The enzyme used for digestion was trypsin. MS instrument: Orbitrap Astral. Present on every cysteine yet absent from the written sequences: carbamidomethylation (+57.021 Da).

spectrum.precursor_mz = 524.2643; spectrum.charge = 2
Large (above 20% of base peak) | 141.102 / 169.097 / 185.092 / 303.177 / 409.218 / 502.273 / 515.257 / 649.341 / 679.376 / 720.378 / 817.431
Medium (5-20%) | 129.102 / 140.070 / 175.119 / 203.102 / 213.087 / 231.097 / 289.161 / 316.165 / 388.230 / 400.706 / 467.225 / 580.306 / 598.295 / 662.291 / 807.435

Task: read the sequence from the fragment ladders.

The neutral mass of the precursor (m/z 524.2643, 2+) is 1046.514 Da.

y ions, from the C-terminus, starting at water plus a proton (19.018):
y1 175.119: +156.101 = R
y2 289.161: +114.042 = N
y3 388.230: +99.069 = V
y4 502.273: +114.043 = N
y5 649.341: +147.068 = F
y6 720.378: +71.037 = A
y7 817.431: +97.053 = P
Final y -> MH+: 230.09 = a gap that may be E + T, or M + V (this step gives no order)

What the steps support is [230.09]PAFNVNR; they leave the rest open.

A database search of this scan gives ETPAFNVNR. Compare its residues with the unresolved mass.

The gap of 230.09 is ET, calculated 230.090.
Total: 1046.515 Da calculated, 1046.514 Da from the precursor.

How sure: 0.99
Ion assignments: 409.218 y7++ | 817.431 y7+ | 515.257 precursor-H2O++ | 720.378 y6+ | 649.341 y5+ | 169.097 internal-PA | 502.273 y4+ | 141.102 internal-PA-CO | 175.119 y1+ | 213.087 b2-H2O+ | 203.102 a2+ | 400.706 y7-NH3++ | 388.230 y3+ | 231.097 b2+ | 289.161 y2+ | 316.165 internal-PAF